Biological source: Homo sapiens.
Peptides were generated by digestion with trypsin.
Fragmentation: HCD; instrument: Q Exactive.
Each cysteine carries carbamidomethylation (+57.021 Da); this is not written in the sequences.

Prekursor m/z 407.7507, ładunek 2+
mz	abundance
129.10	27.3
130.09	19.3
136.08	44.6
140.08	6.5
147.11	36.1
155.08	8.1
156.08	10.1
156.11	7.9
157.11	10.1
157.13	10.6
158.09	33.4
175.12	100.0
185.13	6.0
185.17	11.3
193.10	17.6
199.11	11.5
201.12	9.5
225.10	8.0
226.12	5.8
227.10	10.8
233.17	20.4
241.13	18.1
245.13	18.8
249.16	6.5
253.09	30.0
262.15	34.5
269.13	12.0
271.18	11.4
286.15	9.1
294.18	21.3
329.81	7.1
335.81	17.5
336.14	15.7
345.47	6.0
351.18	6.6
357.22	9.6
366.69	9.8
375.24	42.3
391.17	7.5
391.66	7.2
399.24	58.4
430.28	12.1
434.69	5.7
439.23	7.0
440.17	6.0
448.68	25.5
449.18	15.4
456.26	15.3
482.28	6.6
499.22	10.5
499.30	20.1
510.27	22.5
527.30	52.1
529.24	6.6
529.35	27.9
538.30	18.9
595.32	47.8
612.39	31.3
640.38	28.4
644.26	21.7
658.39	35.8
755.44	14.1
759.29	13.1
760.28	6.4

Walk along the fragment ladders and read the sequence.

Precursor: m/z 407.7507; charge: 2+; neutral mass: 813.487 Da.

For the y series, read from the C-terminus and start from water plus a proton (19.018):
y1 175.12: +156.10 = R
y 430.28: +255.16 = a gap that fits R + V (order open)
y 529.35: +99.07 = V
y 658.39: +129.04 = E
Going from the last y ion to the whole peptide (MH+): 156.10 = R

b ions: N-terminus first, starting mass one proton (1.007):
b2 286.15: +285.14 = a gap that fits E + R, or V + W (order open)
b4 456.26: +170.11 = a gap that fits A + V, or G + L/I (order open)
b5 527.30: +71.04 = A
b6 640.38: +113.08 = L/I
MH+ - H2O - last b ion: 156.10 = R

The complement of y 430.28 lies 71.04 from b 456.26: A

The match is REVAALR (calculated mass 813.482 Da). The masses do not tell L from I, so that choice is not read from the ladders.

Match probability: 0.99
Identified fragments: y1 = 175.12, y4 = 430.28, y5 = 529.35, y6 = 658.39, b2 = 286.15, b4 = 456.26, b5 = 527.30, b6 = 640.38, y1-H2O = 157.11, y1-NH3 = 158.09, y2-NH3 = 271.18, b2-NH3 = 269.13, b4-NH3 = 439.23, b5-NH3 = 510.27, a3 = 357.22, a5 = 499.30, a6 = 612.39, precursor-NH3 2+ = 399.24